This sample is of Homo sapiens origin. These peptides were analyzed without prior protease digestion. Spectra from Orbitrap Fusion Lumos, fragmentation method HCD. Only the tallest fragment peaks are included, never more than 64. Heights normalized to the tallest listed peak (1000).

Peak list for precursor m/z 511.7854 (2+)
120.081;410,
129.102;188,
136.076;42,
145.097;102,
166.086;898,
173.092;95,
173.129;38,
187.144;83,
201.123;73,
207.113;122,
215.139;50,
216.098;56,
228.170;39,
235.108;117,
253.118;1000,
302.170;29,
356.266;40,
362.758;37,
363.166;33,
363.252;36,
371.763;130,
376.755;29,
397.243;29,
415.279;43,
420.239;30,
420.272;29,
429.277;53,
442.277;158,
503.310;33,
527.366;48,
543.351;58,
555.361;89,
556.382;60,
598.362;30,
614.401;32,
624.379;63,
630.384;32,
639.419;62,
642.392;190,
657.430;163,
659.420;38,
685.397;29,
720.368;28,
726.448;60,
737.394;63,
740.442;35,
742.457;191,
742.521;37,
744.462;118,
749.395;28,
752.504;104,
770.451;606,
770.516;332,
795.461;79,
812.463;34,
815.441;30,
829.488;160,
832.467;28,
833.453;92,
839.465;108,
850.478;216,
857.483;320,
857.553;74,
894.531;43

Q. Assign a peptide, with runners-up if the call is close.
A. ATLRISQSF - 0.99

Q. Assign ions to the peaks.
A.
Imm-F	120.081
a2	145.097
y1	166.086
b2	173.092
int IS-CO	173.129
int TL-CO	187.144
int IS	201.123
int TL	215.139
int SQ	216.098
y2-H2O	235.108
y2	253.118
y3-H2O	363.166
b8-H2O^2	420.239
b4	442.277
a5	527.366
b5	555.361
a6	614.401
b6-H2O	624.379
b6	642.392
y6-NH3	720.368
y6	737.394
a7	742.457
b7	770.451
a8	829.488
y7-H2O	832.467
y7-NH3	833.453
b8-H2O	839.465
y7	850.478
b8	857.483
Probable second peptide in the scan: KVKSLTISF (2+), giving b2 228.170, b3 356.266, b5 556.382, b6 657.430, b7 770.516, y7 795.461, y8 894.531